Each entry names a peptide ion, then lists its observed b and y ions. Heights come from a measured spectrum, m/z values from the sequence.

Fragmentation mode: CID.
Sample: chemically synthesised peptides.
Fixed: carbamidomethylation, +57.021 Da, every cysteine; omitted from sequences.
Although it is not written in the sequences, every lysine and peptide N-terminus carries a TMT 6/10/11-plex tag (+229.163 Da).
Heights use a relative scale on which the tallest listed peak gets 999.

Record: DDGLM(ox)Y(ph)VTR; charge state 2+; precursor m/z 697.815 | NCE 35
276.167	30	y2
345.197	260	b1
375.235	20	y3
460.224	999	b2
517.246	30	b3
618.265	80	y4
630.330	120	b4
765.300	20	y5
777.365	60	b5
878.384	20	y6
935.406	709	y7
1020.395	50	b6
1050.433	180	y8
1119.463	60	b7
1220.511	40	b8

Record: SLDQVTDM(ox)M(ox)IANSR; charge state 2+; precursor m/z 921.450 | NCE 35
376.194	266	y3
430.286	100	b2
447.231	33	y4
545.313	999	b3
560.315	33	y5
585.268	466	y10++
673.372	100	b4
772.440	133	b5
854.386	400	y7
873.488	133	b6
969.413	67	y8
988.515	733	b7
1070.460	67	y9
1169.529	133	y10
1282.586	33	b9
1297.588	366	y11
1395.670	67	b10
1466.707	200	b11
1667.782	100	b13

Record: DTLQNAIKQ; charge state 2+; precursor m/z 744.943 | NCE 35
345.197	170	b1
446.245	130	b2
504.334	300	y2
559.329	160	b3
617.418	150	y3
671.908	999	b8++
687.387	230	b4
688.456	190	y4
801.430	170	b5
802.498	270	y5
872.468	290	b6
930.557	170	y6
985.552	270	b7
1043.641	100	y7
1144.689	170	y8

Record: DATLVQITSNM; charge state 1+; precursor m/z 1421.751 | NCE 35
416.234	50	b2
517.282	150	b3
630.366	539	b4
729.434	819	b5
857.493	999	b6
970.577	869	b7
1071.625	370	b8
1158.657	110	b9
1272.700	330	b10

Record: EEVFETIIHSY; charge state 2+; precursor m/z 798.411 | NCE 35
359.213	20	b1
406.172	250	y3
488.255	40	b2
519.256	70	y4
587.324	70	b3
632.340	30	y5
664.358	929	b9++
707.874	949	b10++
733.388	40	y6
734.392	60	b4
862.430	10	y7
863.435	140	b5
964.482	170	b6
1009.499	20	y8
1077.567	370	b7
1108.567	20	y9
1190.651	999	b8

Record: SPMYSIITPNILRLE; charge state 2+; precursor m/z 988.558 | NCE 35
317.202	160	b1
414.255	20	b2
417.246	30	y3
530.330	30	y4
534.824	30	y9++
545.295	130	b3
643.414	40	y5
708.359	200	b4
716.414	20	y12++
757.457	40	y6
795.391	260	b5
830.461	60	y14++
854.509	480	y7
858.489	699	b13++
908.475	350	b6
915.031	999	b14++
955.557	360	y8
1021.559	290	b7
1068.641	350	y9
1122.607	350	b8
1181.725	150	y10
1268.757	300	y11
1333.702	30	b10
1431.821	120	y12
1446.786	30	b11
1559.870	20	b12
1562.861	30	y13
1659.914	450	y14

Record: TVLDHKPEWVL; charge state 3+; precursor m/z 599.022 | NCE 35
398.232	30	b5++
417.250	20	y3
543.370	10	b3
546.292	240	y4
569.335	30	y7++
576.861	999	b6++
625.387	10	b7++
643.345	170	y5
658.397	100	b4
689.908	110	b8++
782.948	80	b9++
795.456	20	b5
832.482	30	b10++
1000.603	20	y6

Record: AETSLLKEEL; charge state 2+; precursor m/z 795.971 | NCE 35
301.207	70	b1
430.250	160	b2
430.768	20	y5++
487.310	30	y6++
531.298	70	b3
601.381	430	b7++
618.330	100	b4
665.903	490	b8++
730.424	999	b9++
731.414	180	b5
747.445	220	y4
844.498	160	b6
860.529	160	y5
973.613	100	y6
1060.645	130	y7
1161.693	220	y8
1290.735	110	y9

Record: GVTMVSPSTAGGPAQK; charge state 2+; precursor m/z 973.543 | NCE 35
287.192	30	b1
376.276	130	y1
386.260	140	b2
487.308	280	b3
504.334	100	y2
571.822	20	y10++
575.371	20	y3
618.348	599	b4
672.424	230	y4
717.417	789	b5
729.446	170	y5
730.392	40	y13++
786.467	519	y6
804.449	789	b6
857.504	200	y7
901.501	10	b7
958.552	100	y8
988.534	50	b8
1045.584	110	y9
1089.581	100	b9
1142.637	999	y10
1160.618	180	b10
1217.640	100	b11
1229.669	939	y11
1274.661	150	b12
1328.737	260	y12
1442.751	80	b14
1459.778	130	y13
1560.825	170	y14
1570.810	120	b15
1659.894	20	y15

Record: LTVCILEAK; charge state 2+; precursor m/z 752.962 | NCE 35
343.254	450	b1
376.276	480	y1
401.765	10	y5++
444.302	490	b2
447.313	959	y2
531.315	20	y7++
543.370	470	b3
576.355	549	y3
689.440	779	y4
703.401	519	b4
802.524	270	y5
816.485	509	b5
929.569	529	b6
962.554	999	y6
1058.612	829	b7
1061.623	410	y7
1129.649	370	b8
1162.670	899	y8

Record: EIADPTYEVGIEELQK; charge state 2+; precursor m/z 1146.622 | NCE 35
359.213	90	b1
376.276	60	y1
472.297	110	b2
504.334	50	y2
543.334	100	b3
617.418	70	y3
658.361	999	b4
746.461	70	y4
755.414	30	b5
856.461	40	b6
875.504	100	y5
910.978	10	y14++
967.520	10	y15++
988.588	40	y6
1019.525	50	b7
1045.609	250	y7
1148.567	40	b8
1247.636	100	b9
1273.720	90	y9
1304.657	40	b10
1417.741	60	b11
1436.783	50	y10
1537.831	20	y11
1546.784	50	b12
1634.884	949	y12
1675.826	40	b13
1749.911	50	y13
1788.911	20	b14
1820.948	60	y14
1916.969	30	b15
1934.032	30	y15

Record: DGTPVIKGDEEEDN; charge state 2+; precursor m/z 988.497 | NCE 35
345.197	130	b1
402.219	30	b2
503.266	100	b3
585.368	110	b7++
600.319	10	b4
613.879	30	b8++
635.216	10	y5
671.393	659	b9++
699.387	70	b5
735.914	90	b10++
800.435	170	b11++
812.472	80	b6
864.956	180	b12++
922.470	999	b13++
1164.522	70	y8
1169.729	40	b7
1277.606	30	y9
1341.778	40	b9
1473.727	100	y11
1631.796	90	y13

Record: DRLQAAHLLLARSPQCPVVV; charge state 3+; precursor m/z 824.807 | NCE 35
345.197	187	b1
413.276	125	y4
511.291	375	b7++
567.833	437	b8++
573.307	62	y5
624.375	749	b9++
680.917	437	b10++
716.435	312	b11++
794.953	437	y14++
798.418	187	y7
838.002	125	b13++
884.515	62	b6
885.450	187	y8
886.528	62	b14++
950.558	749	b15++
986.562	62	y18++
1021.574	62	b7
1030.573	312	b16++
1041.551	187	y9
1064.612	62	y19++
1112.588	187	y10
1128.633	999	b18++
1178.168	62	b19++
1225.672	125	y11
1338.756	125	y12